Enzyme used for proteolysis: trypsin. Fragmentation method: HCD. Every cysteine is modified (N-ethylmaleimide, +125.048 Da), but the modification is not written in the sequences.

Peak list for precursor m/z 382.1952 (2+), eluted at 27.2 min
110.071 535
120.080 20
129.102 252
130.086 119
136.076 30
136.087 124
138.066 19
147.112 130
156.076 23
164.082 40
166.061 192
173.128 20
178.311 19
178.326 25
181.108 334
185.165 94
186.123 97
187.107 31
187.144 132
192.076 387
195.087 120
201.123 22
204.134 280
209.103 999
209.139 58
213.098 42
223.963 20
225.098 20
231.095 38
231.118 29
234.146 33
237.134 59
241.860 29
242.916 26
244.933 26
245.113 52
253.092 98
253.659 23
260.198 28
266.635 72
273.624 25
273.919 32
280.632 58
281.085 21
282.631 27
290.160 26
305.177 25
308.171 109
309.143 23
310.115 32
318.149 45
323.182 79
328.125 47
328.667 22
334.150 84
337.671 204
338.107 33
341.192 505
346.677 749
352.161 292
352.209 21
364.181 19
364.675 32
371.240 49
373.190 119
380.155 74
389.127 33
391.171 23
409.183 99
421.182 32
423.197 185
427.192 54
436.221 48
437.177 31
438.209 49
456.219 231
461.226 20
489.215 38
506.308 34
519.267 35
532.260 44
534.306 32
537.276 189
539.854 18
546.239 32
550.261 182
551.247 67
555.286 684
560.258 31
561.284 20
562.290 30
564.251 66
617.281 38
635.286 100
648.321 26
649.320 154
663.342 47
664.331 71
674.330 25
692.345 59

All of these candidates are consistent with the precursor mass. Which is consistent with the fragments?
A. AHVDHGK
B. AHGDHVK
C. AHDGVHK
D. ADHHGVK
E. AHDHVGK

Option A: AHVDHGK. Ion matches (b and y): 14 for A, 7 for B, 7 for C, 6 for D and 11 for E.

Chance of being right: 0.99
Peaks accounted for: 147.112 (y1); 204.134 (y2); 341.192 (y3); 456.219 (y4); 555.286 (y5); 692.345 (y6); 346.677 (y6^2); 209.103 (b2); 308.171 (b3); 423.197 (b4); 560.258 (b5); 280.632 (b5^2); 617.281 (b6); 309.143 (b6^2); 129.102 (y1-H2O); 130.086 (y1-NH3); 186.123 (y2-H2O); 187.107 (y2-NH3); 323.182 (y3-H2O); 438.209 (y4-H2O); 537.276 (y5-H2O); 674.330 (y6-H2O); 337.671 (y6-H2O^2); 290.160 (b3-H2O); 181.108 (a2); 532.260 (a5); 373.190 (prec-H2O^2); 195.087 (int. HG); 209.139 (int. HV-CO); 225.098 (int. DH-CO); 237.134 (int. HV); 253.092 (int. DH); 310.115 (int. DHG); 352.161 (int. HVD); 409.183 (int. VDHG); 110.071 (imm H)